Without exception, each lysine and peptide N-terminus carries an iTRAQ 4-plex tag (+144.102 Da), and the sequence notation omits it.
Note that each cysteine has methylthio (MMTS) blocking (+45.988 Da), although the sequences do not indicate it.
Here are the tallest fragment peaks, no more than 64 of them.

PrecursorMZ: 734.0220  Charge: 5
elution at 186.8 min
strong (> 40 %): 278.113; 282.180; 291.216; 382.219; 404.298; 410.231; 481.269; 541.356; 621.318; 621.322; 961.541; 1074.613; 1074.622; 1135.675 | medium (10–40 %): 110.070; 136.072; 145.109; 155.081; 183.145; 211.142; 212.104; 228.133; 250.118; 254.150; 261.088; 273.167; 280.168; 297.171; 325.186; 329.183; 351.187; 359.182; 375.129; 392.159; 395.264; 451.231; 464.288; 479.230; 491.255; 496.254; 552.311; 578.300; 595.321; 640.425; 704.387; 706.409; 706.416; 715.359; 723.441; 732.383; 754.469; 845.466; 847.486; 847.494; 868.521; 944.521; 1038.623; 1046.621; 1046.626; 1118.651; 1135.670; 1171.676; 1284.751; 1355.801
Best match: QHPNILNIPLAISIQMINYNVPGLNNVHLK
Match confidence: 0.99
Chemical formula: C161[13C]6H273N45[15N]2O43S
Calculated mass: 3665.0483 Da
Mass error: +6.9 ppm
Bond coverage: 18 of 29
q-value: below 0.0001
From protein: Phosphate-binding protein PstS (pstS, A0A2W1JZK2)
Precursor neutral mass: 3665.074 Da
What each peak is: 291.216: y1, 404.298: y2, 541.356: y3, 640.425: y4, 754.469: y5, 868.521: y6, 1038.623: y8, 1135.670: y9, 704.387: y17(3+), 273.167: b1, 410.231: b2, 621.322: b4, 847.494: b6, 961.541: b7, 481.269: b7(2+), 1074.622: b8, 1171.676: b9, 1284.751: b10, 1355.801: b11, 1118.651: y9-17, 944.521: b7-17, 1046.621: a8, 155.081: internal PG, 212.104: internal PN, 228.133: internal NI, 250.118: internal NY-28, 254.150: internal VPG, 278.113: internal NY, 282.180: internal PLA, 325.186: internal PNI, 329.183: internal SIQ, 392.159: internal NYN, 395.264: internal IPLA, 496.254: internal PGLNN, 552.311: internal PNILN, 595.321: internal PGLNNV, 110.070: imm(H), 145.109: intact tag

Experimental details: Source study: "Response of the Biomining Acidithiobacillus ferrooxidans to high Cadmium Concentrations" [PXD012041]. The origin of the sample is Acidithiobacillus ferrooxidans ATCC 53993. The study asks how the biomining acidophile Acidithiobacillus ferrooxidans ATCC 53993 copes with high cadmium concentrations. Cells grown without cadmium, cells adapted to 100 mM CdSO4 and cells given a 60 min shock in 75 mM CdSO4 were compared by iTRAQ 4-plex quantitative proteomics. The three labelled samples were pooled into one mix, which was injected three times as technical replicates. Sample details: strain: ATCC 53993; material: cells; itraq mix: control (114), adapted to 100 mM CdSO4 (115), 60 min shock in 75 mM CdSO4 (116). Digestion: trypsin. Which instrument? TripleTOF 5600.